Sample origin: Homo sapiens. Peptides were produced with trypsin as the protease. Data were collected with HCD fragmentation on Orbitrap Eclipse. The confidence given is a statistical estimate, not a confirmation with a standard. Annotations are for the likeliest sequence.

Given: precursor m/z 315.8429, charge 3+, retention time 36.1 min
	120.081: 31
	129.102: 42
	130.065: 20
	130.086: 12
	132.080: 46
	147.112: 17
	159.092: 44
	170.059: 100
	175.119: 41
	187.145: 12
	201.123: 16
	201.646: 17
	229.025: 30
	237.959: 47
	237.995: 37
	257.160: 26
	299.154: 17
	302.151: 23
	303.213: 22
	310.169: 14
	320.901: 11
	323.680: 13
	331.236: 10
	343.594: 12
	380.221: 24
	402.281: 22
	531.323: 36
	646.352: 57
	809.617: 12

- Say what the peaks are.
  y5 = 646.352 | immonium W = 159.092 | y1 = 175.119 | y4 = 531.323 | y4-H2O^2+ = 257.160 | y6^2+ = 380.221 | y2 = 303.213 | y3 = 402.281 | y3^2+ = 201.646 | precursor-NH3^3+ = 310.169 | y5^2+ = 323.680

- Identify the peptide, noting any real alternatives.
  WLDEVKR, 0.99

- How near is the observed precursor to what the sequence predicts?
  From the calculated m/z, 315.8433, an error of -1.2 ppm follows.

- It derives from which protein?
  Lysine-specific demethylase 5C (KDM5C, P41229), residues 930 to 936.

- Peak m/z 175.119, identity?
  m/z 175.119 is y1: the last residue (R), charge 1+.